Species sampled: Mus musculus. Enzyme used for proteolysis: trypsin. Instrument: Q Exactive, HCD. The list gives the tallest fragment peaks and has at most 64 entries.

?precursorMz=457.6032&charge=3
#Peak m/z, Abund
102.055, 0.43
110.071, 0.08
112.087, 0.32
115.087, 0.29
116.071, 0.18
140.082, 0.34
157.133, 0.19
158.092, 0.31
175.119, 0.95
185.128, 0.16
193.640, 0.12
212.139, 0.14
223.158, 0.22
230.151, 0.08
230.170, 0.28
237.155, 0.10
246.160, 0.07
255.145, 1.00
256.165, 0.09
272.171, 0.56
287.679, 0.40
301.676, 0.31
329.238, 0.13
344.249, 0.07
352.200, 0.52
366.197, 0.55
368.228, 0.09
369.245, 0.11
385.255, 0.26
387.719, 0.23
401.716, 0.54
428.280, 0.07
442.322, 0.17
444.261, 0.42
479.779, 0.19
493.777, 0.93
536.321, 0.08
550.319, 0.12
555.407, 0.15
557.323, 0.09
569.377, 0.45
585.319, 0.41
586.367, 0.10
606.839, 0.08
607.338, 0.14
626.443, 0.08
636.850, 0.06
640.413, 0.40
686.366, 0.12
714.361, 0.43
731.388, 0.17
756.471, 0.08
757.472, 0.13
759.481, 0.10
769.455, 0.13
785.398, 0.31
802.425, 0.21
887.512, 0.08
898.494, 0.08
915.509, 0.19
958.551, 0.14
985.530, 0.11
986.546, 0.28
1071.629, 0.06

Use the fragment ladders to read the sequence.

With a charge of 3+, the precursor at m/z 457.6032 amounts to 1369.788 Da as a neutral molecule.

y ions, from the C-terminus, starting at water plus a proton (19.018):
y1 175.119: +156.101 = R
y2 272.171: +97.052 = P
y3 385.255: +113.084 = L/I
y5 569.377: +184.122 = perhaps A + L/I (order unknown)
y6 640.413: +71.036 = A
y7 769.455: +129.042 = E
y8 898.494: +129.039 = E
y9 985.530: +87.036 = S
From the last y ion to the whole peptide (MH+): 385.27 = R with the terminal +229.16

The b-ion series, read from the N-terminus, with a start of 1.007 (one proton):
b? 731.388: +730.381 = a stretch of undetermined residues
b? 802.425: +71.037 = A
b? 915.509: +113.084 = L/I
b? 986.546: +71.037 = A
Gap between the last b ion and the whole peptide (MH+, less water): 366.24 = a stretch of undetermined residues

The assignment is [+229.1629]-RSEEALALPR, and calculation gives its mass as 1369.788 Da. Telling L from I takes more than these masses.

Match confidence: firm
What each peak is: 102.055: Imm-E, 112.087: Imm-R-NH3, 157.133: int AL-CO, 158.092: y(1)-NH3, 175.119: y(1), 185.128: int AL, 193.640: b(1)^2, 230.170: cleaved tag, 237.155: b(2)^2, 255.145: y(2)-NH3, 256.165: int ALA, 272.171: y(2), 301.676: b(3)^2, 366.197: b(4)^2, 368.228: y(3)-NH3, 385.255: y(3), 401.716: b(5)^2, 493.777: b(7)^2, 550.319: b(8)^2, 569.377: y(5), 585.319: b(3)-NH3, 640.413: y(6), 714.361: b(4)-NH3, 731.388: b(4), 769.455: y(7), 785.398: b(5)-NH3, 802.425: b(5), 887.512: a(6), 898.494: y(8), 915.509: b(6), 958.551: a(7), 985.530: y(9), 986.546: b(7)